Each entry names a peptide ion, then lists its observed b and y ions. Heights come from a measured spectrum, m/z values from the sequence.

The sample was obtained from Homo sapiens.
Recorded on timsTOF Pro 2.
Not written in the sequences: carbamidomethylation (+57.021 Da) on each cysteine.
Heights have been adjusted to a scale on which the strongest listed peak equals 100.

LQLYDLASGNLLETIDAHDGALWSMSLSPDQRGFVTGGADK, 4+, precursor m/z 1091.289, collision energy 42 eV
(242.150,31) <b2>
(262.140,75) <y2>
(355.234,78) <b3>
(518.297,52) <b4>
(633.324,100) <b5>
(746.408,51) <b6>
(817.445,47) <b7>
(817.910,57) <y16^2>
(904.477,18) <b8>
(1135.585,77) <y11>
(1198.071,59) <y23^2>
(1250.612,79) <y12>
(1266.600,44) <y24^2>

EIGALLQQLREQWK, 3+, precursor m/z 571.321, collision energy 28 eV
(300.155,46) <b3>
(333.192,51) <y2>
(371.193,23) <b4>
(484.277,30) <b5>
(494.272,10) <y7^2>
(558.301,53) <y8^2>
(614.844,29) <y9^2>
(671.385,49) <y10^2>
(706.904,34) <y11^2>
(735.415,100) <y12^2>
(987.537,26) <y7>

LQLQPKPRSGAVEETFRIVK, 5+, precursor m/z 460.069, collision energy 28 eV
(355.234,66) <b3>
(382.245,75) <y6^2>
(446.766,64) <y7^2>
(483.293,49) <b4>
(515.366,46) <y4>
(638.380,59) <b12^2>
(662.435,41) <y5>
(668.367,100) <y12^2>
(746.418,24) <y13^2>
(763.482,58) <y6>
(794.944,68) <y14^2>
(858.991,81) <y15^2>
(892.525,57) <y7>
(907.518,76) <y16^2>
(969.531,34) <b17^2>
(1021.568,30) <y8>
(1335.727,23) <y12>

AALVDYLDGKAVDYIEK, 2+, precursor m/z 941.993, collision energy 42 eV
(552.303,100) <y4>
(667.330,23) <y5>
(766.398,37) <y6>
(837.435,82) <y7>
(1022.552,51) <y9>
(1216.657,51) <b12>
(1250.663,72) <y11>

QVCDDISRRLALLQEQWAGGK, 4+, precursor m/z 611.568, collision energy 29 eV
(228.134,25) <b2>
(323.669,64) <y6^2>
(332.193,100) <y4>
(388.165,33) <b3>
(518.272,75) <y5>
(646.331,36) <y6>
(770.917,46) <b13^2>
(775.373,62) <y7>
(834.946,50) <b14^2>
(903.432,51) <y8>

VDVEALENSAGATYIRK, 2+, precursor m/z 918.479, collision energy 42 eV
(303.214,50) <y2>
(314.171,44) <b3>
(416.298,61) <y3>
(443.214,71) <b4>
(514.251,100) <b5>
(579.361,23) <y4>
(627.335,72) <b6>
(680.409,47) <y5>
(751.446,21) <y6>
(756.377,37) <b7>
(808.468,56) <y7>
(870.420,61) <b8>
(879.505,37) <y8>
(966.537,67) <y9>
(1028.490,58) <b10>
(1080.580,35) <y10>
(1156.548,27) <b12>
(1209.622,21) <y11>
(1322.706,31) <y12>

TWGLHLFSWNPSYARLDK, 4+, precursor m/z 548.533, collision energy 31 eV
(288.134,42) <b2>
(475.259,59) <y8^2>
(532.280,62) <y9^2>
(564.785,67) <b9^2>
(595.299,43) <b5>
(602.362,58) <y5>
(625.320,40) <y10^2>
(708.383,19) <b6>
(765.425,58) <y6>
(798.912,46) <y13^2>
(852.457,71) <y7>
(942.483,36) <b8>
(949.510,100) <y8>
(952.494,39) <y16^2>
(965.492,42) <b16^2>
(1063.553,38) <y9>

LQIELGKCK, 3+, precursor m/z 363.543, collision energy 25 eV
(307.143,32) <y2>
(355.234,50) <b3>
(367.697,100) <y6^2>
(492.260,49) <y4>
(605.344,49) <y5>
(734.387,40) <y6>
(847.471,59) <y7>

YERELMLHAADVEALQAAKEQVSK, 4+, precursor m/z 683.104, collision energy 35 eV
(359.708,48) <y6^2>
(395.227,35) <y7^2>
(430.745,48) <y8^2>
(468.236,44) <b7^2>
(536.766,72) <b8^2>
(551.317,20) <y10^2>
(572.284,100) <b9^2>
(586.835,4) <y11^2>
(590.314,26) <y5>
(607.803,40) <b10^2>
(651.357,63) <y12^2>
(665.316,61) <b11^2>
(691.341,22) <b5>
(700.891,29) <y13^2>
(714.851,39) <b12^2>
(718.409,19) <y6>
(758.404,41) <y14^2>
(779.372,58) <b13^2>
(789.446,47) <y7>
(793.923,44) <y15^2>
(814.891,60) <b14^2>
(822.381,33) <b6>
(829.441,76) <y16^2>
(860.484,58) <y8>
(871.433,60) <b15^2>
(897.971,30) <y17^2>
(935.462,27) <b16^2>
(935.466,59) <b7>
(988.542,23) <y9>
(1072.524,22) <b8>
(1101.626,27) <y10>
(1214.599,23) <b10>
(1301.706,11) <y12>
(1628.774,9) <b14>

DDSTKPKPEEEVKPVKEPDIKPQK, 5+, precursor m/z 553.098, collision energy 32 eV
(231.061,66) <b2>
(275.171,4) <y2>
(307.205,100) <y5^2>
(318.093,43) <b3>
(372.224,59) <y3>
(413.245,53) <y7^2>
(419.141,59) <b4>
(477.766,37) <y8^2>
(500.319,33) <y4>
(541.814,70) <y9^2>
(547.236,42) <b5>
(591.348,43) <y10^2>
(613.403,43) <y5>
(628.786,33) <b11^2>
(639.874,89) <y11^2>
(644.289,25) <b6>
(678.320,35) <b12^2>
(728.430,25) <y6>
(772.384,23) <b7>
(817.977,45) <y14^2>
(825.483,43) <y7>
(869.436,25) <b8>
(954.525,18) <y8>
(968.997,39) <b17^2>
(995.546,59) <y17^2>
(998.479,22) <b9>
(1082.620,18) <y9>
(1181.689,29) <y10>
(1256.564,28) <b11>
(1278.742,16) <y11>
(1355.633,30) <b12>
(1406.837,11) <y12>

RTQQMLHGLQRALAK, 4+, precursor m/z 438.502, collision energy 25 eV
(258.156,62) <b2>
(379.703,58) <b6^2>
(386.215,39) <b3>
(402.271,19) <y4>
(428.772,60) <y8^2>
(448.232,42) <b7^2>
(476.743,38) <b8^2>
(497.301,100) <y9^2>
(514.273,95) <b4>
(553.843,62) <y10^2>
(558.372,57) <y5>
(619.364,29) <y11^2>
(645.314,62) <b5>
(683.393,27) <y12^2>
(686.431,11) <y6>
(758.398,26) <b6>
(767.425,41) <b13^2>
(799.515,33) <y7>
(802.944,33) <b14^2>
(856.536,72) <y8>
(993.595,9) <y9>

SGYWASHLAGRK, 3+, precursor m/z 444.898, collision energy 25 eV
(308.124,48) <b3>
(341.211,44) <y6^2>
(360.235,47) <y3>
(384.727,84) <y7^2>
(420.246,65) <y8^2>
(431.272,37) <y4>
(487.230,27) <b9^2>
(513.286,100) <y9^2>
(544.357,86) <y5>
(594.817,41) <y10^2>
(623.328,56) <y11^2>
(652.273,37) <b6>
(681.415,81) <y6>
(768.448,54) <y7>
(839.485,40) <y8>
(1025.564,24) <y9>

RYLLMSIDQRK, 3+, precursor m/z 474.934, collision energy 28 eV
(303.214,26) <y2>
(330.195,27) <y5^2>
(373.711,57) <y6^2>
(431.272,29) <y3>
(433.256,51) <b3>
(439.232,68) <y7^2>
(495.774,44) <y8^2>
(546.299,55) <y4>
(546.340,100) <b4>
(552.316,38) <y9^2>
(638.845,54) <b10^2>
(659.383,8) <y5>
(677.380,39) <b5>
(746.416,29) <y6>
(764.412,58) <b6>
(877.456,32) <y7>
(992.523,27) <b8>